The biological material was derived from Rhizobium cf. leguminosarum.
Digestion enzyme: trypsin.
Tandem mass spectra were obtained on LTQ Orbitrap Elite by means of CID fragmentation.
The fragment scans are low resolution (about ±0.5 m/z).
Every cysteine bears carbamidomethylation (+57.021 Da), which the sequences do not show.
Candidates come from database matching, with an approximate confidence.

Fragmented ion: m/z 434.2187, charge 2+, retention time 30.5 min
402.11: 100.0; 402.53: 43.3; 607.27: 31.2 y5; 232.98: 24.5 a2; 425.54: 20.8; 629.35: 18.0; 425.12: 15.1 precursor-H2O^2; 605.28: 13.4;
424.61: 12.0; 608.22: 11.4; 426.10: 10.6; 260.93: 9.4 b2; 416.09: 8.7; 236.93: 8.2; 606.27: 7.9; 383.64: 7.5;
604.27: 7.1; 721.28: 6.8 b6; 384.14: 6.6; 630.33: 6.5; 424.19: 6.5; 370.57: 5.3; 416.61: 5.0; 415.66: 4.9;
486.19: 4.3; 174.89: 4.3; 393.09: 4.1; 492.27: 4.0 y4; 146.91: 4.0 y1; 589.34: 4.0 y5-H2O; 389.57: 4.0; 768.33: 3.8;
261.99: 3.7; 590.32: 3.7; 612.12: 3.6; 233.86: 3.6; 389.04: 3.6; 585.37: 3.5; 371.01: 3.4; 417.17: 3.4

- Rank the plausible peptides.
  M[Oxidation]IDTMIK, probability 0.95

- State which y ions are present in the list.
  y1, y4 and y5.

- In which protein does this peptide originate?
  Beta-ketothiolase (A4U53_29915, A0A179BF71, Rhizobium leguminosarum), residues 140 to 146 (not unique: other genes encoding it, 13).

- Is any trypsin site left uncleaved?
  No.

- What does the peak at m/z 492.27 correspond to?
  m/z 492.27: y4, the last 4 residues (TMIK), charge 1+.